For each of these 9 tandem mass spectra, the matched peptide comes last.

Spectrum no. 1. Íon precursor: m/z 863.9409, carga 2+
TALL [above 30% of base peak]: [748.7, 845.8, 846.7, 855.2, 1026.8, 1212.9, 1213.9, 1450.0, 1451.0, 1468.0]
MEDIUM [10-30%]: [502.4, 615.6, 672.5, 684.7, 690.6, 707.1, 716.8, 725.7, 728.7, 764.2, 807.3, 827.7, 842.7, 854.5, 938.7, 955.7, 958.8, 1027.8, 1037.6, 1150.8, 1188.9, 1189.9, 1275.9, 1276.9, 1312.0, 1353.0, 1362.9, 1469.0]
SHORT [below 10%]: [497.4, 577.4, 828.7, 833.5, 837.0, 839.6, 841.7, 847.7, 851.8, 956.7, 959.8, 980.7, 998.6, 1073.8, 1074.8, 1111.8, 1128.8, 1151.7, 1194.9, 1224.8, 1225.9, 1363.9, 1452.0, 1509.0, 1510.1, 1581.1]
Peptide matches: {"SLNTVWAQHLSDDLK": "99%"}
PTMs: none
Error: -0.8 ppm
Matched intensity: 47%
Labelled peaks: 577.4 y5 | 690.6 y6 | 827.7 y7 | 955.7 y8 | 1026.8 y9 | 1212.9 y10 | 1312.0 y11 | 707.1 y12^2 | 764.2 y13^2 | 1037.6 b9 | 1150.8 b10 | 1468.0 b13 | 1581.1 b14 | 938.7 y8-NH3 | 1194.9 y10-H2O | 497.4 b5-H2O | 684.7 b6-NH3 | 1450.0 b13-H2O | 855.2 prec-H2O^2 | 828.7 y7 iso1 | 956.7 y8 iso1 | 1027.8 y9 iso1 | 1151.7 b10 iso1 | 1213.9 y10 iso1 | 1469.0 b13 iso1

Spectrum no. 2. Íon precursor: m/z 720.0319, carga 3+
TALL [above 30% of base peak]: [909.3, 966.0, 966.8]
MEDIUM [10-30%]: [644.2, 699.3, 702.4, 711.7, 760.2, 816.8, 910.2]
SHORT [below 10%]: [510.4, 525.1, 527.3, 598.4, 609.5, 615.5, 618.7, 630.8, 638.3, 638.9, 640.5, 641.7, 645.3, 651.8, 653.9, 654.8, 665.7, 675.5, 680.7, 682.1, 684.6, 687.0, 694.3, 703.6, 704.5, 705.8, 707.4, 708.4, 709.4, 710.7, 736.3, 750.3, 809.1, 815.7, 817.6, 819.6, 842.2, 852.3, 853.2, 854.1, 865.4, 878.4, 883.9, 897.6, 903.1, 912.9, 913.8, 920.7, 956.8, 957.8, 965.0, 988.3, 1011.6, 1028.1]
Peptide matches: {"DILNALIEEVKEEDGDVEK": "99%"}
PTMs: none
Error: +2.3 ppm
Matched intensity: 45%
Labelled peaks: 760.2 y13^2 | 816.8 y14^2 | 852.3 y15^2 | 909.3 y16^2 | 966.0 y17^2 | 527.3 b5 | 640.5 b6 | 1011.6 b9 | 644.2 y17^3 or y6-H2O

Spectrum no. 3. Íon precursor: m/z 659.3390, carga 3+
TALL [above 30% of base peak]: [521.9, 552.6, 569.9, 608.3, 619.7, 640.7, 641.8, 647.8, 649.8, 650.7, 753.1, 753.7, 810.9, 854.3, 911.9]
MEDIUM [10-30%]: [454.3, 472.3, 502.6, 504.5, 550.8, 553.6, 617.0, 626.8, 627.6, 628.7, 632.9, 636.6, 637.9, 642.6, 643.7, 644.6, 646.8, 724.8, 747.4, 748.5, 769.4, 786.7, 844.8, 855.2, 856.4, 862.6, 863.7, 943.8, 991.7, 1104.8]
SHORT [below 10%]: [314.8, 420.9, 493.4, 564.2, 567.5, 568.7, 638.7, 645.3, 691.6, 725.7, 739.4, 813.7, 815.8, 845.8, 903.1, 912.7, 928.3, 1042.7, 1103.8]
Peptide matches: {"GPDSDGPIHFLPDRPLSR": "99%"}
PTMs: none
Error: +2.0 ppm
Matched intensity: 35%
Labelled peaks: 628.7 y5 | 314.8 y5^2 | 420.9 y7^2 | 550.8 y9^2 | 619.7 y10^2 | 724.8 y12^2 | 854.3 y15^2 | 569.9 y15^3 | 911.9 y16^2 | 640.7 y17^3 | 739.4 b8 | 454.3 y4-H2O or b5-H2O | 472.3 y4 or b5 | 502.6 y13^3 or b14^3 | 608.3 y16^3 or b7-H2O | 753.1 y13^2 or b14^2

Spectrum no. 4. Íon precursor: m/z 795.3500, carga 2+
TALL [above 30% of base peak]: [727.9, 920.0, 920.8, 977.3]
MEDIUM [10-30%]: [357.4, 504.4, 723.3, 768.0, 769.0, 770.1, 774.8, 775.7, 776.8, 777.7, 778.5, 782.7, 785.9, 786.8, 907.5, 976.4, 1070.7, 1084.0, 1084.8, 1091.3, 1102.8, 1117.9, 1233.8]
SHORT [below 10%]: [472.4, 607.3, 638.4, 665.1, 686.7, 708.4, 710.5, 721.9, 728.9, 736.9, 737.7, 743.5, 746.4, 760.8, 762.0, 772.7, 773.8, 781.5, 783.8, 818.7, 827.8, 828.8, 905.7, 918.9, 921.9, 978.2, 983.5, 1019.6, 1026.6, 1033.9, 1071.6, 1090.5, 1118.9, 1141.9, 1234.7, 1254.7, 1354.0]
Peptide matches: {"GTVVYYDGQMDDAR": "90%"}
PTMs: none
Error: +1.7 ppm
Matched intensity: 12%
Labelled peaks: 607.3 y5 | 907.5 y8 | 1070.7 y9 | 1233.8 y10 | 357.4 b4 | 983.5 b9 | 786.8 prec-H2O^2 | 1071.6 y9 iso1 | 1234.7 y10 iso1

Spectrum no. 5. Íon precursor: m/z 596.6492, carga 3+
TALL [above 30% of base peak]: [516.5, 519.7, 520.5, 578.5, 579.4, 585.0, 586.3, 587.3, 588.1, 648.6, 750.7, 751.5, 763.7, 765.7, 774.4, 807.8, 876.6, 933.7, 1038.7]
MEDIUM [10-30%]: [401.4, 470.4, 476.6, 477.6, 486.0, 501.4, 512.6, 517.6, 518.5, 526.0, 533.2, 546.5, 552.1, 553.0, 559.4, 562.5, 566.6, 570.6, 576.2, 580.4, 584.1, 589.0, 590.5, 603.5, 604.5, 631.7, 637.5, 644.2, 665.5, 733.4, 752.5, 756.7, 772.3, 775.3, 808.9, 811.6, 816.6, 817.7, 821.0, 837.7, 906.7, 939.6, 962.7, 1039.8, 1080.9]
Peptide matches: {"GPGAGAEVTAAGVFSDILR": "90%"}
PTMs: none
Error: +2.5 ppm
Matched intensity: 25%
Labelled peaks: 401.4 y3 | 516.5 y4 | 603.5 y5 | 906.7 y8 | 811.6 b10 | 939.6 b12 | 470.4 b12^2 | 1038.7 b13 | 519.7 b13^2 | 807.8 b18^2 | 750.7 y6 or b17^2 | 517.6 y4 iso1 | 604.5 y5 iso1 | 1039.8 b13 iso1

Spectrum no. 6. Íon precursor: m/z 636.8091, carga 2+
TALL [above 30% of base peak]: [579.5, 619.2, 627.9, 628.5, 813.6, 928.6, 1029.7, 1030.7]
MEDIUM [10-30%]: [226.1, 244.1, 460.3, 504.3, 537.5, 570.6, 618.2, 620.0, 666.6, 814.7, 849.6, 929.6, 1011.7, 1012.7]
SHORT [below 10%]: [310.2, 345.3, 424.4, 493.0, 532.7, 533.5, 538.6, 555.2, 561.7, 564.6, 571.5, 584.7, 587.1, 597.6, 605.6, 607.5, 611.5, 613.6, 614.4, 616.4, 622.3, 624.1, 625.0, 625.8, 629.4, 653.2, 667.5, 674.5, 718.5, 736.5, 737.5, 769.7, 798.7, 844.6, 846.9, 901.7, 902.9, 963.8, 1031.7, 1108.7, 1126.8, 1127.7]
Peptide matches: {"DKTDFELNYK": "99%"}
PTMs: none
Error: +0.2 ppm
Matched intensity: 63%
Labelled peaks: 310.2 y2 | 424.4 y3 | 537.5 y4 | 666.6 y5 | 813.6 y6 | 928.6 y7 | 1029.7 y8 | 579.5 y9^2 | 345.3 b3 | 460.3 b4 | 607.5 b5 | 736.5 b6 | 849.6 b7 | 963.8 b8 | 1126.8 b9 | 1011.7 y8-H2O | 570.6 y9-H2O^2 | 718.5 b6-H2O | 1108.7 b9-H2O | 627.9 prec-H2O^2 | 538.6 y4 iso1 | 667.5 y5 iso1 | 737.5 b6 iso1 | 814.7 y6 iso1 | 929.6 y7 iso1 | 1012.7 y8-H2O iso1 | 1030.7 y8 iso1 | 1127.7 b9 iso1

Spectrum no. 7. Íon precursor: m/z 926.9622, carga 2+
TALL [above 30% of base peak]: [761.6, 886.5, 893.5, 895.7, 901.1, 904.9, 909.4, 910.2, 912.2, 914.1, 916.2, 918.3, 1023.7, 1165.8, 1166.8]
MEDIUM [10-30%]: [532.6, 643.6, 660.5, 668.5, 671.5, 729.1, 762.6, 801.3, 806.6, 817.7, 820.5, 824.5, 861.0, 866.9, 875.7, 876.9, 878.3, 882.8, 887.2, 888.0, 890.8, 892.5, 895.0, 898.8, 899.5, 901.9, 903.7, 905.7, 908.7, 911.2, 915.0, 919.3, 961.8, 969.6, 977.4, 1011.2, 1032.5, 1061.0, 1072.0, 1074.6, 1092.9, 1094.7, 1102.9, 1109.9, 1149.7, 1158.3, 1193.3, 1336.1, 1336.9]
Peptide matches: {"QLFEGIGM(+15.99)TVTQEQQK": "90%"}
PTMs: oxidation on M8
Error: +3.3 ppm
Matched intensity: 28%
Labelled peaks: 532.6 y4 | 660.5 y5 | 761.6 y6 | 961.8 y8 | 1165.8 y10 | 806.6 y14^2 | 1092.9 b10 | 643.6 y5-NH3 | 875.7 b8-NH3 | 918.3 prec-H2O^2 | 762.6 y6 iso1 | 1166.8 y10 iso1

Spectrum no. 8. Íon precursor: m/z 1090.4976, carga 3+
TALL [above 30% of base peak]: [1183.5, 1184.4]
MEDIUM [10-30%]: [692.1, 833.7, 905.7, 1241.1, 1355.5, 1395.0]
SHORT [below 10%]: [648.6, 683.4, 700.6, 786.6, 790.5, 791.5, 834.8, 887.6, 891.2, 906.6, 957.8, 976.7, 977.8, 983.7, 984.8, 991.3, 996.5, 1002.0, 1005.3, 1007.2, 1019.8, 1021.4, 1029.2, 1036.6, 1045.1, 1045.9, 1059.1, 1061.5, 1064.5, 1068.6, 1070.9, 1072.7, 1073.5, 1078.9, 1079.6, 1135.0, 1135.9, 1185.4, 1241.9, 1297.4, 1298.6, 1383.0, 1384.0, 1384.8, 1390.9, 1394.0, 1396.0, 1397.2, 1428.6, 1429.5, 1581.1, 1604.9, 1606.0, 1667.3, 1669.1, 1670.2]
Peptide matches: {"GEVEFDLDPPENFDPADPHGDPIAFIEMR": "90%"}
PTMs: none
Error: +1.5 ppm
Matched intensity: 41%
Labelled peaks: 976.7 y8 | 1383.0 y12 | 692.1 y12^2 | 833.7 y15^2 | 891.2 y16^2 | 1183.5 y21^2 | 1297.4 y23^2 | 1428.6 y25^2 | 790.5 b7 | 905.7 b8 | 1604.9 b14 | 906.6 b8 iso1 | 977.8 y8 iso1 | 1384.0 y12 iso1 | 1606.0 b14 iso1

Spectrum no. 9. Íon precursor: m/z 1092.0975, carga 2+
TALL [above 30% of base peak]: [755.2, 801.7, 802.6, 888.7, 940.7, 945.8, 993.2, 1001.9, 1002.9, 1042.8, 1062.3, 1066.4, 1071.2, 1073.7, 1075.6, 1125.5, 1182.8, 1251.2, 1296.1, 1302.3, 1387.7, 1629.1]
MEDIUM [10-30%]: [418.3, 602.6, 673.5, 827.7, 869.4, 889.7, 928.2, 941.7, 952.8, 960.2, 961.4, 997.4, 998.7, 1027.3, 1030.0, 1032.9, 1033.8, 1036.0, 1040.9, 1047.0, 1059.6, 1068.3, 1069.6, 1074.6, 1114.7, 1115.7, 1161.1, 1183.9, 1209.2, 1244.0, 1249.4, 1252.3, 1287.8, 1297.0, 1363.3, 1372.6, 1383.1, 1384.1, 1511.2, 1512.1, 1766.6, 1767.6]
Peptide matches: {"(-17.03)-QASITTELIEIISGAAALEAAK": "90%"}
PTMs: cyclisation to pyroglutamate on the N-terminus
Error: +3.3 ppm
Matched intensity: 26%
Labelled peaks: 418.3 y4 | 602.6 y6 | 673.5 y7 | 801.7 y9 | 888.7 y10 | 1001.9 y11 | 1114.7 y12 | 1244.0 y13 | 827.7 b8 | 940.7 b9 | 1182.8 b11 | 802.6 y9 iso1 | 889.7 y10 iso1 | 941.7 b9 iso1 | 1183.9 b11 iso1

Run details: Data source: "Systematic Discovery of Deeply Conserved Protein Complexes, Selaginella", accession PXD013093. Sampled organism(s): Selaginella moellendorffii. Proteins were subjected to digestion with trypsin. Mass spectrometer: Orbitrap Fusion Lumos. Low-resolution MS/MS; allow 0.5 m/z on fragment masses.